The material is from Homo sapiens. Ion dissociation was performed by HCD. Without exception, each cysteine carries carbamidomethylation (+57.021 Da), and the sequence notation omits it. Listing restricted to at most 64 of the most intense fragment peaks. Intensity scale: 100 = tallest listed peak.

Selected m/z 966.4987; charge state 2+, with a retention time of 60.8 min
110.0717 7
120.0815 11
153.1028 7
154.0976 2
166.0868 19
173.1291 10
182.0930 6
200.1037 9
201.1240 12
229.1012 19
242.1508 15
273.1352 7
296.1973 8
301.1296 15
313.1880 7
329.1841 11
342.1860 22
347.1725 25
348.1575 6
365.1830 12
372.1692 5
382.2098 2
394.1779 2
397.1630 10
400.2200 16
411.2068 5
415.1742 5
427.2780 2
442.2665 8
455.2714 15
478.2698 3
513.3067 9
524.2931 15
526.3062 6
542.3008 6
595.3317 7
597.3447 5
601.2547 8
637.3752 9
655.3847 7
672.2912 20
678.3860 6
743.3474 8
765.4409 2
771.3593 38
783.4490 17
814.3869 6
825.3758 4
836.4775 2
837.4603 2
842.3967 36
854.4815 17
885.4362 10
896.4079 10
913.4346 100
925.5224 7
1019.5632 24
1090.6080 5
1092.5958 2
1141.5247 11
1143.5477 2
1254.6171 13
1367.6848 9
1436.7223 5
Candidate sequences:
* HYNWAVAAPMILSLQAF: very strong, 99%
Elemental formula: C92H134N22O22S
Theoretical neutral mass: 1930.9764 Da
Explained intensity: 78%
Backbone bonds with an ion: 12 of 16
Protein match: Phosphatidate phosphatase LPIN3 (LPIN3, Q9BQK8)
Ion assignments: 110.0717 [H immonium], 120.0815 [F immonium], 166.0868 [y1], 173.1291 [LS-CO internal], 200.1037 [QA internal], 201.1240 [LS internal], 229.1012 [PM internal], 242.1508 [LQ internal], 273.1352 [a2], 301.1296 [b2], 313.1880 [LQA internal], 329.1841 [SLQ internal], 342.1860 [PMI internal], 347.1725 [y3-H2O], 348.1575 [y3-NH3], 365.1830 [y3], 372.1692 [NWA internal], 397.1630 [b3-H2O], 400.2200 [SLQA internal], 415.1742 [b3], 442.2665 [LSLQ internal], 455.2714 [PMIL internal], 478.2698 [y4], 542.3008 [PMILS internal], 601.2547 [b4], 655.3847 [PMILSL internal], 672.2912 [b5], 678.3860 [y6], 771.3593 [b6], 825.3758 [b7-NH3], 842.3967 [b7], 885.4362 [a8], 896.4079 [b8-NH3], 913.4346 [b8], 1019.5632 [y9], 1090.6080 [y10], 1141.5247 [b10], 1254.6171 [b11], 1436.7223 [b13-H2O]